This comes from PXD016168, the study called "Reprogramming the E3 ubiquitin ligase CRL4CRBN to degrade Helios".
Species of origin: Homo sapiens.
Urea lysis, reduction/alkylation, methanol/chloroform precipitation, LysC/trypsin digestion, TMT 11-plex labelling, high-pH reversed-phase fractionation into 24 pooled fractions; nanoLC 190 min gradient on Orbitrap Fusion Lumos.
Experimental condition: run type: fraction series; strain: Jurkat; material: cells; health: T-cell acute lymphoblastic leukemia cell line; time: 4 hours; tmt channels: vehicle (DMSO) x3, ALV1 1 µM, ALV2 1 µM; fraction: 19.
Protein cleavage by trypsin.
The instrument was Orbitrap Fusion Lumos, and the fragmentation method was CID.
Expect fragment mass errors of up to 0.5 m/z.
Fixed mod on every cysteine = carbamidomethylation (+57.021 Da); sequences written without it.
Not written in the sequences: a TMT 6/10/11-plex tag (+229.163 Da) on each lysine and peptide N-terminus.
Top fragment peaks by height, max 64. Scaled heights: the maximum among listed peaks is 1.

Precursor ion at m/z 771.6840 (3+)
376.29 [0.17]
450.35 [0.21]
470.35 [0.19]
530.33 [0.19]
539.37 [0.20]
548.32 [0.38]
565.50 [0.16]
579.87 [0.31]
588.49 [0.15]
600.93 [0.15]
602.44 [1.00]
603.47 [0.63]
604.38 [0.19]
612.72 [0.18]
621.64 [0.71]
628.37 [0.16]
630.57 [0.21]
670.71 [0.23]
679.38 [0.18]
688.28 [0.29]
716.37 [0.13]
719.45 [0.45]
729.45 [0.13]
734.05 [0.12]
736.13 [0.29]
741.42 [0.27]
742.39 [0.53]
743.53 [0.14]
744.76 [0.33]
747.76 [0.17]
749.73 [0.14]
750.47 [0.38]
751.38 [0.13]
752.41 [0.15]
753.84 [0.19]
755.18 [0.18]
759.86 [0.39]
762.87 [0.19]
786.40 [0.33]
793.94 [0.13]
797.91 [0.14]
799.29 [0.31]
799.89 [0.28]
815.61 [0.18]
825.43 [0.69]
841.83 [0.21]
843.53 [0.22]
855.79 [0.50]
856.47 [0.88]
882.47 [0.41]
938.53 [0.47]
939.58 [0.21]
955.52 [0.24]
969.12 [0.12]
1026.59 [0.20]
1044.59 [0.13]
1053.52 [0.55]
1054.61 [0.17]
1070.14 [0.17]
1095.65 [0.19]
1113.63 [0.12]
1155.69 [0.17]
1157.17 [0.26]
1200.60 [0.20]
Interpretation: not identified